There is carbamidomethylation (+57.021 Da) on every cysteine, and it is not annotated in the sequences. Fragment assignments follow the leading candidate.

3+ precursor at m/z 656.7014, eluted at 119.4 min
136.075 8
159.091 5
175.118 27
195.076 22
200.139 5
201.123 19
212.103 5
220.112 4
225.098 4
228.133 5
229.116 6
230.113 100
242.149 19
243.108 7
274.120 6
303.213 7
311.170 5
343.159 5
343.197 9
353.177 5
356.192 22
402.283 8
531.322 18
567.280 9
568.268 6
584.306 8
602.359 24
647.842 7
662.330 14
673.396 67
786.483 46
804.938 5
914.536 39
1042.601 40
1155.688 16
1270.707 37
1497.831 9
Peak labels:
- y1+, 175.118
- y2+, 303.213
- y3+, 402.283
- y4+, 531.322
- y5+, 602.359
- y6+, 673.396
- y7+, 786.483
- y8+, 914.536
- y9+, 1042.601
- y10+, 1155.688
- y11+, 1270.707
- y13+, 1497.831
- b2+, 230.113
- b3+, 343.197
- y14-NH3++, 804.938
- b2-H2O+, 212.103
- b5-NH3+, 568.268
- NI-CO internal, 200.139
- ID-CO internal, 201.123
- NI internal, 228.133
- ID internal, 229.116
- QI internal, 242.149
- QN internal, 243.108
- NID internal, 343.159
- IQN internal, 356.192
Match: TQIQNIDIQQLAAEVKR
Match probability: 0.99
Modified residues: none
Chemical formula: C84H146N26O28
Calculated mass: 1967.0800 Da
Precursor error: +1.2 ppm
Matched intensity: 85%
Bonds covered: 14 of 16
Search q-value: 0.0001
Observed mass: 1967.082 Da

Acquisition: Proteins were digested with trypsin. Data were collected on Q Exactive Plus.